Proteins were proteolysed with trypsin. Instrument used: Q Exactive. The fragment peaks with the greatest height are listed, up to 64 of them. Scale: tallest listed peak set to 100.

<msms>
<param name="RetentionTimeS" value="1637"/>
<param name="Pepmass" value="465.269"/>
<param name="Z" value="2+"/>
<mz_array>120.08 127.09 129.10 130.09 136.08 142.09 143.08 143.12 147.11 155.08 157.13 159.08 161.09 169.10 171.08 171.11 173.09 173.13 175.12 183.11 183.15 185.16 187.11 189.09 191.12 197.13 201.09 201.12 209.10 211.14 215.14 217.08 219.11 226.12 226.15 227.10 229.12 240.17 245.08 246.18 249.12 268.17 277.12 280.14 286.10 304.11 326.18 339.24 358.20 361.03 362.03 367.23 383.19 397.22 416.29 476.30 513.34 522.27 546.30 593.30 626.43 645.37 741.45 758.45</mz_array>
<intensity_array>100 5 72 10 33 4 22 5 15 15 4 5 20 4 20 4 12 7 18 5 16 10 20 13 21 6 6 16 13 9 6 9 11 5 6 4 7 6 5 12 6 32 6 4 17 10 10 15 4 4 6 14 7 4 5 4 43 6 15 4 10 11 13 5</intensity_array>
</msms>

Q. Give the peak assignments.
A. y1 (147.11), y2 (246.18), y4 (416.29), y5 (513.34), y6 (626.43), y7 (741.45), b2 (189.09), b3 (304.11), y1-H2O (129.10), y1-NH3 (130.09), b2-H2O (171.08), b3-H2O (286.10), a2 (161.09), internal LPG (268.17), internal PGLV (367.23), internal DLPG (383.19)

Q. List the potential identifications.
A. STDLPGLVK
Match probability: 0.99
Other contenders: none in contention

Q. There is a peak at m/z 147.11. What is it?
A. That's y1 at m/z 147.11, in other words the last residue (K), charge 1+.

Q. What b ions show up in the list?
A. b2 and b3.

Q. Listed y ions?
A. y1, y2, y4, y5, y6 and y7.

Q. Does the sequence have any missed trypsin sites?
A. Missed cleavages: none.